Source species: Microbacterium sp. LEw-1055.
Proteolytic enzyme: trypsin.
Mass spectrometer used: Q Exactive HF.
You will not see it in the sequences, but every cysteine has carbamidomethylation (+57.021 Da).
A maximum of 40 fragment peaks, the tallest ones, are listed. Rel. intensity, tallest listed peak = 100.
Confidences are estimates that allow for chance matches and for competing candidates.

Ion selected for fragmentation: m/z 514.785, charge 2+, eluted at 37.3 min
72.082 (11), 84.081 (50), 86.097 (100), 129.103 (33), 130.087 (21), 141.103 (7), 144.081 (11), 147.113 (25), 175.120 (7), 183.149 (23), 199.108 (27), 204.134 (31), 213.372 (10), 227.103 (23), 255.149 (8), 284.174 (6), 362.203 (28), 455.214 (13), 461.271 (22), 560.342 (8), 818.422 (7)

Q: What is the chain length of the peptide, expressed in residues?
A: Residue count: 10.

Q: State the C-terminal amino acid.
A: K (lysine).

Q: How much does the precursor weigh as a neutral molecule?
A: Evaluating 2 × (m/z − 1.00728) gives 1027.555 Da.

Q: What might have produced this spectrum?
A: {"LPEEVVSAGK": "99%"}

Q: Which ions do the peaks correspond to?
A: 147.113 is y1, 204.134 is y2, 362.203 is y4, 461.271 is y5, 560.342 is y6, 818.422 is y8, 129.103 is y1-H2O, 130.087 is y1-NH3, 183.149 is a2, 199.108 is internal PE-CO, 227.103 is internal PE, 455.214 is internal PEEV, 72.082 is immonium V, 84.081 is immonium K-NH3, 86.097 is immonium L/I

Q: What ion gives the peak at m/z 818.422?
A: Assignment for m/z 818.422: y8, i.e. the last 8 residues (EEVVSAGK), charge 1+.

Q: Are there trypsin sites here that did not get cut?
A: None.